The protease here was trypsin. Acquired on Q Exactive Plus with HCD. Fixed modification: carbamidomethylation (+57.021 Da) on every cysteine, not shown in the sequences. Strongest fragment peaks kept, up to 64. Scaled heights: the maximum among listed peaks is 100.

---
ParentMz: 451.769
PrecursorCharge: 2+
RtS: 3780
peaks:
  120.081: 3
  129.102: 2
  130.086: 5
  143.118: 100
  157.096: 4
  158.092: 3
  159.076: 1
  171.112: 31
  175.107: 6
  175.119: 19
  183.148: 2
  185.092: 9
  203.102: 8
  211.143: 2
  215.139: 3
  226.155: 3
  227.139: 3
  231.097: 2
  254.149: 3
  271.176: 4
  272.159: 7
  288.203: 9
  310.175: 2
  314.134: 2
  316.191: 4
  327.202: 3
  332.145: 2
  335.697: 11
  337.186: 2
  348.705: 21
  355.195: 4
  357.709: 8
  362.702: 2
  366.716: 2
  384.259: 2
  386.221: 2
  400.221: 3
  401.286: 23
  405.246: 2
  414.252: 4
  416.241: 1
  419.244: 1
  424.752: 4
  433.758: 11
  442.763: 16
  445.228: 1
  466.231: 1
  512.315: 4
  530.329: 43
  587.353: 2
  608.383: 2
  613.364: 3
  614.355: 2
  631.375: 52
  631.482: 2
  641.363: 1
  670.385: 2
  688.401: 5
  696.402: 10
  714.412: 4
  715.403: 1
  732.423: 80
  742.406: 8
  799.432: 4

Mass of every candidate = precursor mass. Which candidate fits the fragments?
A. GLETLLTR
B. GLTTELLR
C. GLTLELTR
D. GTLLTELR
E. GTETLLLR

Answer B: GLTTELLR. The counts of b and y ions that match are 4 for A, 10 for B, 7 for C, 6 for D and 4 for E.

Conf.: 0.99
Annotation:
| m/z | ion |
|---|---|
| 143.118 | a2 |
| 732.423 | y6 |
| 631.375 | y5 |
| 530.329 | y4 |
| 171.112 | b2 |
| 401.286 | y3 |
| 175.119 | y1 |
| 442.763 | prec-H2O 2+ |
| 185.092 | int TT-H2O |
| 288.203 | y2 |
| 357.709 | y6-H2O 2+ |
| 203.102 | int TT |
| 272.159 | b3 |
| 175.107 | int TT-CO |
| 414.252 | y7-H2O 2+ |
| 714.412 | y6-H2O |
| 512.315 | y4-H2O |
| 271.176 | y2-NH3 |
| 355.195 | b4-H2O |
| 316.191 | y5 2+ |
| 613.364 | y5-H2O |
| 254.149 | b3-H2O |
| 158.092 | y1-NH3 |
| 215.139 | int LT |
| 231.097 | int TE |
| 332.145 | int TTE |
| 366.716 | y6 2+ |
| 314.134 | int TTE-H2O |
| 614.355 | y5-NH3 |
| 384.259 | y3-NH3 |
| 445.228 | int LTTE |
| 715.403 | y6-NH3 |